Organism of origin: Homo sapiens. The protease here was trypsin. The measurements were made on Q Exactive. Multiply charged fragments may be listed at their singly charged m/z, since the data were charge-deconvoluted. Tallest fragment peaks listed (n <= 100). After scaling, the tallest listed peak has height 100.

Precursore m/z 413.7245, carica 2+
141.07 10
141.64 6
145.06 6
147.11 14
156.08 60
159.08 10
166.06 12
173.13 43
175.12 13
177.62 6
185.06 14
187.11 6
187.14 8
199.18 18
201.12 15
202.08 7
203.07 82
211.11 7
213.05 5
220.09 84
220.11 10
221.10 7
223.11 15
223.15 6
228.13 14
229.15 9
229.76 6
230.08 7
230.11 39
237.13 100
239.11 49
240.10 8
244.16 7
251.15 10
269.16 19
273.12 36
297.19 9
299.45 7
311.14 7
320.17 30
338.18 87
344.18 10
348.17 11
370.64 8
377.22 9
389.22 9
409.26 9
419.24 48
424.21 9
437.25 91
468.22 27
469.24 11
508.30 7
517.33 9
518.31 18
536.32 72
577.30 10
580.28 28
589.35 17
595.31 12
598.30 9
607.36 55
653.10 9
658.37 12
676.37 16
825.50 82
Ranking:
1. VHTVVASN (95%)
Molecular formula: C35H59N11O12; Monoisotopic mass: 825.4345 Da; Precursor error: -0.0 ppm; Share of listed intensity explained: 57%; Protein: Propionyl-CoA carboxylase alpha chain, mitochondrial (PCCA, P05165); Position in protein: 569-576; Measured neutral mass: 825.434 Da; Specificity: one end was not made by the enzyme
Ion assignments:
- 237.13: b2
- 437.25: b4
- 338.18: b3
- 220.09: y2
- 203.07: y2-NH3
- 536.32: b5
- 607.36: b6
- 239.11: HT internal
- 419.24: b4-H2O
- 173.13: TV-CO internal
- 273.12: y3-H2O
- 320.17: b3-H2O
- 518.31: b5-H2O
- 589.35: b6-H2O
- 201.12: TV internal
- 159.08: AS internal
- 141.07: AS-H2O internal
- 409.26: a4
- 202.08: y2-H2O